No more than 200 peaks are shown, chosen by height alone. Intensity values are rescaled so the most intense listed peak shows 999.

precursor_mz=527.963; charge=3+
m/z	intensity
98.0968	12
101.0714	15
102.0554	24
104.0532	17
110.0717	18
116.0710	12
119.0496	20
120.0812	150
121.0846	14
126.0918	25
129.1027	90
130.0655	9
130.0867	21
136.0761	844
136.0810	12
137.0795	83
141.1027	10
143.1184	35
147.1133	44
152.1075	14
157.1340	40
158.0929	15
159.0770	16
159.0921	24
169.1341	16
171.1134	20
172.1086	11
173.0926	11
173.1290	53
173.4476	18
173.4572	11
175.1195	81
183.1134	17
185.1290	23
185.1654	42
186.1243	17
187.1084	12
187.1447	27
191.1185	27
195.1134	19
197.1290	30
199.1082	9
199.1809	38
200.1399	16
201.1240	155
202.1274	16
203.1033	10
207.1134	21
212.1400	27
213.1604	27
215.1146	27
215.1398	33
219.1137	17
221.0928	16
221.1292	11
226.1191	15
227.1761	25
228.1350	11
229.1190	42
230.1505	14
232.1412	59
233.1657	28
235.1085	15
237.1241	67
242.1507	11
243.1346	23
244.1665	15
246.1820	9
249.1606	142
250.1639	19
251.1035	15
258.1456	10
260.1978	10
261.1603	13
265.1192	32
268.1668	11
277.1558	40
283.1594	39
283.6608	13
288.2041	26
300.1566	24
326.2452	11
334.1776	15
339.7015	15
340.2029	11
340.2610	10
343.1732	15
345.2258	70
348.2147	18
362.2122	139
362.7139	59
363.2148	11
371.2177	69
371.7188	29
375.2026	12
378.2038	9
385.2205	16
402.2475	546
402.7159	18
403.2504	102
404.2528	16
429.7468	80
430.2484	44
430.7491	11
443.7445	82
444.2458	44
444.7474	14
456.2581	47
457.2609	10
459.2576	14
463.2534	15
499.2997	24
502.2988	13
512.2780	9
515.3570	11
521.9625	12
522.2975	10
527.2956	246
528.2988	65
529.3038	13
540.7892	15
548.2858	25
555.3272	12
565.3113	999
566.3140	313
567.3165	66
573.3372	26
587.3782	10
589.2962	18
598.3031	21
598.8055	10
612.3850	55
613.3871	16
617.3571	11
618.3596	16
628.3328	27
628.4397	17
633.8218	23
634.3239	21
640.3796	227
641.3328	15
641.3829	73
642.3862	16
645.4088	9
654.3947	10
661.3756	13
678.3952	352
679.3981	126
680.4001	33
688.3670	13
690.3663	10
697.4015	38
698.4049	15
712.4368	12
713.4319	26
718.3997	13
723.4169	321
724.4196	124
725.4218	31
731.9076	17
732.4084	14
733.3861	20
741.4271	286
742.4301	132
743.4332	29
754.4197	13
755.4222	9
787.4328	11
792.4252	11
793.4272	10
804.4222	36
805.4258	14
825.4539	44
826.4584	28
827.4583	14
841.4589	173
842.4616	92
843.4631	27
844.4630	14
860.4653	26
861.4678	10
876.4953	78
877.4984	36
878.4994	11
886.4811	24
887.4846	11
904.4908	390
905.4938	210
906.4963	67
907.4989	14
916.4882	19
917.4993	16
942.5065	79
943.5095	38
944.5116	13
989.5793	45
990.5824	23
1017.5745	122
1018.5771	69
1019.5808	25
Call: RGEIALTYIYGIGR
Conf.: 99%
Modifications: none
Elemental formula: C72H116N20O20
Monoisotopic mass: 1580.8675 Da
Share of listed intensity explained: 75%
Bonds covered: 10 of 13
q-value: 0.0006
Residues the ladder does not order: R1-E3, A5-L6
Peak identities: 175.1195 -> y1, 232.1412 -> y2, 345.2258 -> y3, 402.2475 -> y4, 565.3113 -> y5, 283.1594 -> y5++, 678.3952 -> y6, 339.7015 -> y6++, 841.4589 -> y7, 942.5065 -> y8, 343.1732 -> b3, 456.2581 -> b4, 640.3796 -> b6, 741.4271 -> b7, 371.2177 -> b7++, 904.4908 -> b8, 1017.5745 -> b9, 158.0929 -> y1-NH3, 215.1146 -> y2-NH3, 385.2205 -> y4-NH3, 548.2858 -> y5-NH3, 661.3756 -> y6-NH3, 723.4169 -> b7-H2O, 362.2122 -> b7-H2O++, 886.4811 -> b8-H2O, 443.7445 -> b8-H2O++, 612.3850 -> a6, 713.4319 -> a7, 876.4953 -> a8, 989.5793 -> a9, 521.9625 -> p-H2O+++, 143.1184 -> internal GI-CO, 157.1340 -> internal IA-CO, 171.1134 -> internal GI, 185.1290 -> internal IA, 187.1447 -> internal LT-CO, 197.1290 -> internal LT-H2O, 215.1398 -> internal LT, 221.0928 -> internal YG, 228.1350 -> internal GIG, 237.1241 -> internal TY-CO, 243.1346 -> internal EI, 249.1606 -> internal YI-CO, 265.1192 -> internal TY, 277.1558 -> internal YI, 334.1776 -> internal IYG, 378.2038 -> internal LTY, 102.0554 -> Imm-E, 136.0761 -> Imm-Y, 137.0795 -> Imm-Y 13C, 250.1639 -> internal YI-CO 13C, 283.6608 -> y5++ 13C, 340.2029 -> y6++ 13C, 362.7139 -> b7-H2O++ 13C, 363.2148 -> b7-H2O++ 13C2, 371.7188 -> b7++ 13C, 403.2504 -> y4 13C, 404.2528 -> y4 13C2, 444.2458 -> b8-H2O++ 13C, 444.7474 -> b8-H2O++ 13C2, 457.2609 -> b4 13C, 522.2975 -> p-H2O+++ 13C, 566.3140 -> y5 13C, 567.3165 -> y5 13C2, 613.3871 -> a6 13C, 641.3829 -> b6 13C, 642.3862 -> b6 13C2, 679.3981 -> y6 13C, 680.4001 -> y6 13C2, 724.4196 -> b7-H2O 13C, 725.4218 -> b7-H2O 13C2, 742.4301 -> b7 13C, 743.4332 -> b7 13C2, 842.4616 -> y7 13C, 843.4631 -> y7 13C2, 844.4630 -> y7 13C3, 877.4984 -> a8 13C, 878.4994 -> a8 13C2, 887.4846 -> b8-H2O 13C, 905.4938 -> b8 13C, 906.4963 -> b8 13C2, 907.4989 -> b8 13C3, 943.5095 -> y8 13C, 944.5116 -> y8 13C2, 990.5824 -> a9 13C, 1018.5771 -> b9 13C, 1019.5808 -> b9 13C2
Likely co-fragmented peptide: DIALYLMSK, 2+, precursor 527.29. Ions: 147.1133 -> y1, 229.1190 -> b2, 300.1566 -> b3, 641.3328 -> y5, 754.4197 -> y6, 825.4539 -> y7

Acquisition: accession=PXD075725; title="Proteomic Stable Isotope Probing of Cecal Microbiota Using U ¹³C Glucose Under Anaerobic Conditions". Digestion of the proteins employed trypsin. The instrument in this experiment was Orbitrap Fusion Lumos; ions were fragmented by HCD.